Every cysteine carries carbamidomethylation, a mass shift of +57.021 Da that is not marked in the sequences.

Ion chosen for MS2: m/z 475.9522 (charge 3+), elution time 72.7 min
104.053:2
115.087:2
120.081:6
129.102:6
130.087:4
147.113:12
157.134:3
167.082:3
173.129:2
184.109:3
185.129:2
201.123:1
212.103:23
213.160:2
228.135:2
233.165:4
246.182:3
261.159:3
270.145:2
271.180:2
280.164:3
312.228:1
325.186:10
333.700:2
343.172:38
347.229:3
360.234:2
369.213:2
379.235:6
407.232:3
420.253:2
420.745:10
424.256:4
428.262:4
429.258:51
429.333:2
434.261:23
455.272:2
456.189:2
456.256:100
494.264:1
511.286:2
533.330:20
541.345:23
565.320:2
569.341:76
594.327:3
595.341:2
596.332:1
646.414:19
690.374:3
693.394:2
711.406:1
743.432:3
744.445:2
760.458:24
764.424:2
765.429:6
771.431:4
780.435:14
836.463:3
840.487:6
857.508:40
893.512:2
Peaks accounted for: y1 +K (147.113), y2 +V (246.182), y3 +T (347.229), y4 +S (434.261), y5 +V (533.330), y6 +L (646.414), y7 +N (760.458), y8 +P (857.508), y8²⁺ (429.258), b3 +RAD (343.172), b4 +L (456.256), b5 +I (569.341), b6²⁺ +P (333.700), b7 +N (780.435), b8 +L (893.512), y1-H2O (129.102), y1-NH3 (130.087), y7-NH3 (743.432), y8-NH3 (840.487), y8-H2O²⁺ (420.253), y8-NH3²⁺ (420.745), b6-NH3²⁺ (325.186), a4 (428.262), a5 (541.345), internal-TV-CO (173.129), internal-PN-CO (184.109), internal-TV (201.123), internal-PN (212.103), internal-LV (213.160), internal-NL (228.135), internal-PNLV (424.256), internal-PNLVS (511.286)
Proposed sequence: RADLIPNLVSTVK
Certainty: 0.99
Mods: none | Chemical formula: C63H112N18O19 | Calculated mass: 1424.8351 Da | Error: -0.2 ppm | Backbone bonds with an ion: 10 of 12 | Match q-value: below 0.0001 | Order not fixed by the main ion series: R1-D3

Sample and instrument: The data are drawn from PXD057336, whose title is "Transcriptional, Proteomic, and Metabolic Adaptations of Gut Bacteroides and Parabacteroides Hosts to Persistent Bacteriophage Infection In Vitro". The proteins were cleaved with trypsin. Instrument and fragmentation method: Orbitrap Exploris 480, HCD.